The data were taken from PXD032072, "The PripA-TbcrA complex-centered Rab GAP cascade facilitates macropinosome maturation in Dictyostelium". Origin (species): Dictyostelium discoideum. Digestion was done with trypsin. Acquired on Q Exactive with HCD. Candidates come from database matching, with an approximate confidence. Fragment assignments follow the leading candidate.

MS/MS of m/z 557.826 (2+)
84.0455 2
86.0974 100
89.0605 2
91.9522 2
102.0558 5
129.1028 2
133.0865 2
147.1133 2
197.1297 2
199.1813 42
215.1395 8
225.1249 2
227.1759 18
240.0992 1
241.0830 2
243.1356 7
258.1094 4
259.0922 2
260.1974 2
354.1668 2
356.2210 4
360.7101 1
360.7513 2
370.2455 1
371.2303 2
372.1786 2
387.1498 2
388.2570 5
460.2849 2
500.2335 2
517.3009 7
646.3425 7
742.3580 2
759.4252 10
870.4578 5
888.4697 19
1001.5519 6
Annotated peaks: 147.1133 y1, 260.1974 y2, 388.2570 y3, 517.3009 y4, 646.3425 y5, 759.4252 y6, 888.4697 y7, 1001.5519 y8, 227.1759 b2, 356.2210 b3, 129.1028 y1-18, 370.2455 y3-18, 371.2303 y3-17, 870.4578 y7-18, 199.1813 a2, 215.1395 int. LE-28, 225.1249 int. LE-18, 240.0992 int. EQ-18, 241.0830 int. EE-18, 243.1356 int. LE, 258.1094 int. EQ, 259.0922 int. EE, 354.1668 int. ELE-18, 372.1786 int. ELE, 387.1498 int. EEQ, 500.2335 int. LEEQ, 84.0455 imm E-18, 86.0974 imm L/I, 102.0558 imm E
Best match: ILELEEQLK
Estimated confidence: very high, 99%
PTMs: none
Explained intensity: 95%
Cleavages seen: 8 of 8
Protein match: PH domain-containing protein DDB_G0275795 (DDB_G0275795, Q1ZXL0)
Neutral mass: 1113.637 Da